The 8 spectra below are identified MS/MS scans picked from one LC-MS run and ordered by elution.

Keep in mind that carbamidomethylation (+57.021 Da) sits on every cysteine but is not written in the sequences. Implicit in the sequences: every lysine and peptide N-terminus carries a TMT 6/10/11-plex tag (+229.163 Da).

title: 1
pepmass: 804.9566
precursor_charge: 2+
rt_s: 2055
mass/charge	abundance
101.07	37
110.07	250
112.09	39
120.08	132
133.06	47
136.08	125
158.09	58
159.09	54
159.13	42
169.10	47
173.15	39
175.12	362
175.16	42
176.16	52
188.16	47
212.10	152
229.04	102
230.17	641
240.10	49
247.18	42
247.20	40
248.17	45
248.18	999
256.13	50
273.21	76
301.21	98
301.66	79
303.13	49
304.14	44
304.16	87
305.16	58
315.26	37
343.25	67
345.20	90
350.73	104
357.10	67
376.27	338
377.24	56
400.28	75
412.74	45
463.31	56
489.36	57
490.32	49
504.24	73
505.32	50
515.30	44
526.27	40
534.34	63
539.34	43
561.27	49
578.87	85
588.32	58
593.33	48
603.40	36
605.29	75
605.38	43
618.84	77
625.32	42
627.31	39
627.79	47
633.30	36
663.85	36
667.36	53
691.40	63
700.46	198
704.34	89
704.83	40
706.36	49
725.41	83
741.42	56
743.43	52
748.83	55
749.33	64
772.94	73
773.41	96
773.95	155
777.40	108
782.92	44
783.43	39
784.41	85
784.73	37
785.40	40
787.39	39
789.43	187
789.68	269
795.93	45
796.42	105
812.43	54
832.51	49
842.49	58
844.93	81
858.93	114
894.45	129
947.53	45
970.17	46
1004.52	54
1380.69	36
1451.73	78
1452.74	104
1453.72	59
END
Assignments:
whole tag	230.17
y1	376.27
F immonium	120.08
b5	777.40
b1	301.21
a1	273.21
b2	400.28
y3	534.34
y2	463.31
b7	1004.52
y6	832.51
y7	947.53
y4	605.38
Q immonium	101.07
What it could be:
1) AVFDDVQAASK: strong, 90%
Elemental formula: C66[13C]8H119N15[15N]2O22
Peptide ends: one end was not made by the enzyme

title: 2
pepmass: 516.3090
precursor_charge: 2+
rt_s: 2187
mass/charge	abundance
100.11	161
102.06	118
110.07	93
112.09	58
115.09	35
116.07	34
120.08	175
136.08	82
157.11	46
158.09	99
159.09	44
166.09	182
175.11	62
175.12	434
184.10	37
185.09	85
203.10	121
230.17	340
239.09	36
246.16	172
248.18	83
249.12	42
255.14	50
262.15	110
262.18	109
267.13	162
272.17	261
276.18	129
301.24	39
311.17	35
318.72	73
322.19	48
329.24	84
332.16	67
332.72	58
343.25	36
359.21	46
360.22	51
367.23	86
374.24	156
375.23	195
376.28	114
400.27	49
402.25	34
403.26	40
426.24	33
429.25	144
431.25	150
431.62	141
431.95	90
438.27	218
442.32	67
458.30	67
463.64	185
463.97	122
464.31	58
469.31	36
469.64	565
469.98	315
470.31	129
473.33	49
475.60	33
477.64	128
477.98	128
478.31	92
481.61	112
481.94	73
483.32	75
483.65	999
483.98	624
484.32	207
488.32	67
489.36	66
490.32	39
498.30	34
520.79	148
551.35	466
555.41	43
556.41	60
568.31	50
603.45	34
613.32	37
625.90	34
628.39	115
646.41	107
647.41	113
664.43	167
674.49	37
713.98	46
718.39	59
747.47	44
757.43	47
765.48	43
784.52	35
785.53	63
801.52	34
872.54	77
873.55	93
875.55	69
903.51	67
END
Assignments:
b3	551.35
whole tag	230.17
b2	438.27
y1	166.09
F immonium	120.08
b4	664.43
y2	267.13
b5-H2O²⁺	374.24
H immonium	110.07
b1	367.23
b4²⁺	332.72
b5-H2O	747.47
b5	765.48
y2-H2O	249.12
What it could be:
1) HALITTF: very strong, 98%
Elemental formula: C46[13C]4H79N10[15N]O12
Peptide ends: one end was not made by the enzyme

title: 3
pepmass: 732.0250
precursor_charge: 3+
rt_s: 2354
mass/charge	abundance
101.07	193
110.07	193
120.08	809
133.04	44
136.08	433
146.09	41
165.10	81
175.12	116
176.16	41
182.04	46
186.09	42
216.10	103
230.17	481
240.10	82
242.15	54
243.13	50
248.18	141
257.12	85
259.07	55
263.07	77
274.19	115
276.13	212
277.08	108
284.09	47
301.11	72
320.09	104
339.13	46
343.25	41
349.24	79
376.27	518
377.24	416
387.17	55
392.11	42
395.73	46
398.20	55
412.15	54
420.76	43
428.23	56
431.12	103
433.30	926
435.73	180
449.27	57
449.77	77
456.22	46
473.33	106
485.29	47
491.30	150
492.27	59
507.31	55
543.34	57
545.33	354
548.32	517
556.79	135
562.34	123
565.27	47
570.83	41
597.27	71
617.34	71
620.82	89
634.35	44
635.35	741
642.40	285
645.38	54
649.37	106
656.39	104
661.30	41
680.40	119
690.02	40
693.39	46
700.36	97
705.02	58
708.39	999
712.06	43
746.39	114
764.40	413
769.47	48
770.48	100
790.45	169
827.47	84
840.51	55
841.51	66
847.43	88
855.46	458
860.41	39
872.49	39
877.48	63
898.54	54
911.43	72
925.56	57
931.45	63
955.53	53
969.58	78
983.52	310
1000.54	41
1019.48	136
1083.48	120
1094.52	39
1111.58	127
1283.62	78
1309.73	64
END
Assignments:
b4	708.39
y2	433.30
F immonium	120.08
y4	635.35
y1	376.27
y3	548.32
whole tag	230.17
b5	855.46
Y immonium	136.08
b1	377.24
y5	764.40
b3	545.33
b6	983.52
int. FQ	276.13
Q immonium	101.07
y8-CH4SO	1019.48
b7	1111.58
y8	1083.48
a4	680.40
y5-H2O	746.39
int. M[+15.9949]E	277.08
int. GDM[+15.9949]	320.09
y6-CH4SO	847.43
int. QQ	257.12
a5	827.47
a1	349.24
b9	1283.62
int. DM[+15.9949]	263.07
y6	911.43
int. QGD	301.11
y9-H2O²⁺	597.27
y4-H2O	617.34
int. M[+15.9949]E-H2O	259.07
a6	955.53
y6²⁺	456.22
int. DM[+15.9949]E	392.11
int. QG	186.09
y10-H2O²⁺	661.30
What it could be:
1) FPAYFQQGDM[+15.9949]ESN[+0.9840]GK: very strong, 99%
Elemental formula: C92[13C]8H146N20[15N]2O31S

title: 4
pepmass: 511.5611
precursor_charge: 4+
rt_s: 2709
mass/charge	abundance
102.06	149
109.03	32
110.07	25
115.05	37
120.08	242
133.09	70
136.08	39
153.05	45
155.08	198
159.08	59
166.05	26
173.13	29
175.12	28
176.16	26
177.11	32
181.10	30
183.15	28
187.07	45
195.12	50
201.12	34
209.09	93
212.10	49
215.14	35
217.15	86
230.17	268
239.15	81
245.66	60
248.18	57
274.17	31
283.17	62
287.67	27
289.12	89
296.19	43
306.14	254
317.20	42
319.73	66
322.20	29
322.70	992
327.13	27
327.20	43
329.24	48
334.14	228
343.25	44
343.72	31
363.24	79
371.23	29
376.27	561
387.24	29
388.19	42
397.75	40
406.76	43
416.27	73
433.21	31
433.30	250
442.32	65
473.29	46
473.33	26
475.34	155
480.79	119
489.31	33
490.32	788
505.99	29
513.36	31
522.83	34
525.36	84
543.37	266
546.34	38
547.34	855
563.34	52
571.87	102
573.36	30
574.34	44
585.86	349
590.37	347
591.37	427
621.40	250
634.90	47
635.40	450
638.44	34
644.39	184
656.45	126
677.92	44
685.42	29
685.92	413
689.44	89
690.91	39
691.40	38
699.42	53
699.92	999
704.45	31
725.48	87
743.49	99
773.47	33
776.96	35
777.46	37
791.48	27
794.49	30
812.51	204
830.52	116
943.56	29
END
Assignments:
b11²⁺	699.92
y5²⁺	322.70
y4	547.34
y3	490.32
y1	376.27
b10²⁺	635.40
b9²⁺	585.86
whole tag	230.17
y2	433.30
F immonium	120.08
int. PG	155.08
y5	644.39
E immonium	102.06
b7²⁺	480.79
y2²⁺	217.15
b2	416.27
y3²⁺	245.66
b3	563.34
int. PGG	212.10
y3-NH3	473.29
b1	317.20
b11-H2O²⁺	690.91
b5	691.40
b13²⁺ 13C	777.46
int. GG	115.05
b13²⁺	776.96
y4²⁺	274.17
b7-NH3	943.56
What it could be:
1) SVFAGLRPLVEPGGGK with an M+1 precursor: very strong, 99%
Elemental formula: C88[13C]8H158N22[15N]2O24

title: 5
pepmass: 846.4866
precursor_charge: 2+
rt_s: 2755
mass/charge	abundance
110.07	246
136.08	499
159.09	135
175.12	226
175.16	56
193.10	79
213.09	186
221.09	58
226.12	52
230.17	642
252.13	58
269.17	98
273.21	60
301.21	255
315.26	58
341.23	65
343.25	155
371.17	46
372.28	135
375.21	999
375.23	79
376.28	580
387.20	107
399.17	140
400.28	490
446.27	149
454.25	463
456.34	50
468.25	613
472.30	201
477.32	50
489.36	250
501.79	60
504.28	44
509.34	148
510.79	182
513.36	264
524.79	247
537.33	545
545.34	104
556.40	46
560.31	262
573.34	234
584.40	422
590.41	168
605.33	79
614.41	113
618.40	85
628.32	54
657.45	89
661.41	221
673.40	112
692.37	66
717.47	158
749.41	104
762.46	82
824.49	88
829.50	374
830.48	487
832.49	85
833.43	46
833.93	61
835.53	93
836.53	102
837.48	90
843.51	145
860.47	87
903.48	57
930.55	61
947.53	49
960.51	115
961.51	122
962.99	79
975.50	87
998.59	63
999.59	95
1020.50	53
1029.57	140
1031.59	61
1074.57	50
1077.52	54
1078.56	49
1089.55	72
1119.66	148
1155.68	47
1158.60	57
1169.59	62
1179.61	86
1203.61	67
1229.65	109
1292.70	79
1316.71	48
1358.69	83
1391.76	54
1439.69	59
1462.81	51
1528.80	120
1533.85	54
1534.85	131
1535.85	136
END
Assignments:
whole tag	230.17
y1	376.28
b2	400.28
b3	513.36
b1	301.21
y2	489.36
y4	717.47
a2	372.28
b4	614.41
precursor-H2O²⁺	837.48
b7	975.50
b6	860.47
y8	1179.61
y3	618.40
y5	832.49
y9	1292.70
b9	1203.61
a1	273.21
y10	1391.76
b8	1074.57
y6	947.53
y7	1078.56
What it could be:
1) AVLTMN[+0.9840]DVELK: very strong, 99%
Elemental formula: C69[13C]8H132N14[15N]2O23S

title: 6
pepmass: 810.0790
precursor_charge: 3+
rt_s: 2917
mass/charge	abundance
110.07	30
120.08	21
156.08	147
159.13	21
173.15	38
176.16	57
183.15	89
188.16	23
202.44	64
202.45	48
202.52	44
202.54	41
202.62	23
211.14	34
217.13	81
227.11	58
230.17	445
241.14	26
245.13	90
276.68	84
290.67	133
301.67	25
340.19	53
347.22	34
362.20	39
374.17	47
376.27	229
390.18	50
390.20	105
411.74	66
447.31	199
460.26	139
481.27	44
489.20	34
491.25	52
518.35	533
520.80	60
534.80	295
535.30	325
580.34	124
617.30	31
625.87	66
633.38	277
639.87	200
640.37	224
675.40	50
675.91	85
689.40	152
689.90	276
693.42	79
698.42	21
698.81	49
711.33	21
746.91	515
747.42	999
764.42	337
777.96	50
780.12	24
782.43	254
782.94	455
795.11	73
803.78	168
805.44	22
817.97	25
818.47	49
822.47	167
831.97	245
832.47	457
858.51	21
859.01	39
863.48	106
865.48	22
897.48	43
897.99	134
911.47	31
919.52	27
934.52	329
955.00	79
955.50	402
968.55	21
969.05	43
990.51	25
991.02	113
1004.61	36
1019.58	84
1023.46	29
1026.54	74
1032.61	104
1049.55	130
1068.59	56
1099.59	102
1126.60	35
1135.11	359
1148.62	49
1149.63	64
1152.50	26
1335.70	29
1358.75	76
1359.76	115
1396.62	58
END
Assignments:
whole tag	230.17
b5	822.47
y1	156.08
b6²⁺	460.26
b3²⁺	290.67
b3	580.34
b7	1032.61
y4²⁺	245.13
b4	693.42
b5²⁺	411.74
y13	1396.62
y2	227.11
y3	390.18
y13²⁺	698.81
b2	481.27
a7	1004.61
b4²⁺	347.22
y6	617.30
H immonium	110.07
y10	1023.46
b6	919.52
y11	1152.50
b2²⁺	241.14
b5-NH3	805.44
F immonium	120.08
What it could be:
1) HNVLEPLPFEDGSFGAVYAH: strong, 90%
Elemental formula: C110[13C]4H163N26[15N]O32
Peptide ends: one end was not made by the enzyme

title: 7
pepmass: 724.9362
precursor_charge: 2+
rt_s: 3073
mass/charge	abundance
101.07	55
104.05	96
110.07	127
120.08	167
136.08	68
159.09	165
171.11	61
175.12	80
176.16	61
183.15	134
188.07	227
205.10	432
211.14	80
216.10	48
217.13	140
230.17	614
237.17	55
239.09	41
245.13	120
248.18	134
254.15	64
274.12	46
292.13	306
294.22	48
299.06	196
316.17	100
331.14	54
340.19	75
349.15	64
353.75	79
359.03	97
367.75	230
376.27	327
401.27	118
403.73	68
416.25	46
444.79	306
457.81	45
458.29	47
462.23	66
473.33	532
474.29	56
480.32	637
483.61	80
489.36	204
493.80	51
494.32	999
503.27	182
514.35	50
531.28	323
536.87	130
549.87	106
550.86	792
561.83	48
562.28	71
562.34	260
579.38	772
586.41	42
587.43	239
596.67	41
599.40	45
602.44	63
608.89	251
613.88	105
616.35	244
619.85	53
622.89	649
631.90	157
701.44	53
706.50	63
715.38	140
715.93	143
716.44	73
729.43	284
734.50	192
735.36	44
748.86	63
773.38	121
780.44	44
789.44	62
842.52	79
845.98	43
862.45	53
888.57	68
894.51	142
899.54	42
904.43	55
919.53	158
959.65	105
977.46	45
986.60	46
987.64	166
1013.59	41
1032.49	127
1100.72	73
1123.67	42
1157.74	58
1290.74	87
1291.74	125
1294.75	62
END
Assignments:
b5²⁺	494.32
b6²⁺	550.86
b7²⁺	579.38
b8²⁺	622.89
whole tag	230.17
y1	205.10
y2	292.13
b4²⁺	444.79
b1	587.43
b2	734.50
F immonium	120.08
b5	987.64
W immonium	159.09
precursor-H2O²⁺	715.93
y7	715.38
b8-H2O²⁺	613.88
a5	959.65
b6	1100.72
b4	888.57
y4	462.23
y3	349.15
int. PGV	254.15
a2	706.50
b7	1157.74
y3-H2O	331.14
y8	862.45
y2-H2O	274.12
What it could be:
1) KFPGVLGSW: very strong, 99%
Elemental formula: C65[13C]8H111N13[15N]2O15
Peptide ends: one end was not made by the enzyme

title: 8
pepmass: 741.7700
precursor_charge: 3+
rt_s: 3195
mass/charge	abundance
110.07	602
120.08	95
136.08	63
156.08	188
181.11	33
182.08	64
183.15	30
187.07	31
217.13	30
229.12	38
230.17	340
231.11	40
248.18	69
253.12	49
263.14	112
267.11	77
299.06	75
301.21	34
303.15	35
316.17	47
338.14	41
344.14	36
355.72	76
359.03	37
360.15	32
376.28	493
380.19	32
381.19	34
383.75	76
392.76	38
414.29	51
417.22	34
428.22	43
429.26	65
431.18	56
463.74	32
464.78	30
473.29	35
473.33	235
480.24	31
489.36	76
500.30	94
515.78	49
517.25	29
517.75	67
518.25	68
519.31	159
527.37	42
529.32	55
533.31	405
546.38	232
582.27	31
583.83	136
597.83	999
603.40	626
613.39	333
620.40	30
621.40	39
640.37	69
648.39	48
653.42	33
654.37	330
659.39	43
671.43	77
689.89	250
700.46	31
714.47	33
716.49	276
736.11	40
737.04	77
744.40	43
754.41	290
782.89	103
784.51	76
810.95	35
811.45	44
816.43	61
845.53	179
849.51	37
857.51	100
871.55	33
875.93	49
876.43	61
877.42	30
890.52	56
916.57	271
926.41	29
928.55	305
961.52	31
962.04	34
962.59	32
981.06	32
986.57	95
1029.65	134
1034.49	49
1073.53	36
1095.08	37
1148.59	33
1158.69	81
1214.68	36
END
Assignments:
b9²⁺	597.83
y4	603.40
H immonium	110.07
y1	376.28
b8²⁺	533.31
whole tag	230.17
b4	613.39
b10²⁺	654.37
b7	928.55
b12²⁺	754.41
y5	716.49
y7	916.57
b11²⁺	689.89
y3	546.38
y6	845.53
y8	1029.65
b6	857.51
F immonium	120.08
b3	500.30
y9	1158.69
int. HE	267.11
y2	489.36
y10²⁺	648.39
int. PFA	316.17
b13²⁺ 13C	811.45
int. AHE	338.14
b13²⁺	810.95
b1	301.21
y16²⁺	962.04
int. HEI	380.19
int. PFAHE	582.27
What it could be:
1) AQALPFAHEIAELGGIK: very strong, 99%
Elemental formula: C97[13C]8H169N23[15N]2O27
Peptide ends: one end was not made by the enzyme

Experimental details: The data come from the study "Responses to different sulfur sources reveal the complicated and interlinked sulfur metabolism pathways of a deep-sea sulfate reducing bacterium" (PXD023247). The sample analysed here came from Oceanidesulfovibrio marinus. Recorded for this sample: run type: fraction series; strain: CS1; material: cells. For digestion, trypsin was used. Spectra were acquired by HCD fragmentation; the instrument was Q Exactive Plus.